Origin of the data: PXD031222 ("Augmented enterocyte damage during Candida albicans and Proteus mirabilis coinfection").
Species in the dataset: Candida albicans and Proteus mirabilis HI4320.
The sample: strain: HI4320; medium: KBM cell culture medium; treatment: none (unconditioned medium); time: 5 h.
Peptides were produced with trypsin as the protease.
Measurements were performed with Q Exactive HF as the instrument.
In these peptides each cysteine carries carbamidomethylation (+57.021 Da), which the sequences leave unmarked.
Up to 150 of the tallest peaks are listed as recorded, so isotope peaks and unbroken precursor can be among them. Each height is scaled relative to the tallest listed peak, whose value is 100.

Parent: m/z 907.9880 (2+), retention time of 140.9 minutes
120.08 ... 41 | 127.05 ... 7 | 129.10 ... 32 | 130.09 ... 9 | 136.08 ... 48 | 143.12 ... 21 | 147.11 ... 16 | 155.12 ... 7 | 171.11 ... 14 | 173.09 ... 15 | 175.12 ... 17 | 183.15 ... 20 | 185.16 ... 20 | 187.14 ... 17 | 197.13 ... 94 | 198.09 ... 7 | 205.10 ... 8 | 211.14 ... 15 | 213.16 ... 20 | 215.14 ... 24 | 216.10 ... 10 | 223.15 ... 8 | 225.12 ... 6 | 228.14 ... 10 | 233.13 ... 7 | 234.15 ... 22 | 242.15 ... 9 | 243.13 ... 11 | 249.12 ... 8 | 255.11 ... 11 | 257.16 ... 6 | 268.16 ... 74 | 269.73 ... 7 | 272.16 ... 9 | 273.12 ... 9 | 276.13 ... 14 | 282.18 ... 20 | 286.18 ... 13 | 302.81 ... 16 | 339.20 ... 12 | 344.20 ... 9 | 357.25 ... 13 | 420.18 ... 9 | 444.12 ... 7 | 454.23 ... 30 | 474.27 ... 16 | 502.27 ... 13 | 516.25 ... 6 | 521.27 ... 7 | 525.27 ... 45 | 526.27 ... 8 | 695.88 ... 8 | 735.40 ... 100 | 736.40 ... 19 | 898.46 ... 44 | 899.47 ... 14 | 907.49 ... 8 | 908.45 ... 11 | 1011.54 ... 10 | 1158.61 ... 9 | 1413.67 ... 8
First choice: ITAVGNTFIYPIAGYSK (0.99)
PTMs: none
Formula: C86H131N19O24
Calculated mass: 1813.9614 Da
Error: +0.0 ppm
Source protein: Lipoprotein (metQ, B4F246)
Residues: 103-119
Marked peaks: 147.11: y1 | 234.15: y2 | 454.23: y4 | 525.27: y5 | 735.40: y7 | 898.46: y8 | 1011.54: y9 | 1158.61: y10 | 215.14: b2 | 286.18: b3 | 129.10: y1-H2O | 130.09: y1-NH3 | 197.13: b2-H2O | 268.16: b3-H2O | 187.14: a2 | 143.12: internal AV-CO | 171.11: internal AV | 173.09: internal TA | 183.15: internal PI-CO | 198.09: internal NT-H2O | 211.14: internal PI | 216.10: internal NT | 228.14: internal AVG | 242.15: internal IAG | 249.12: internal TF | 255.11: internal GNT-H2O | 273.12: internal GNT | 282.18: internal PIA | 339.20: internal PIAG | 420.18: internal GNTF | 502.27: internal PIAGY | 521.27: internal FIYP | 120.08: immonium F | 136.08: immonium Y | 526.27: y5 isotope | 736.40: y7 isotope | 899.47: y8 isotope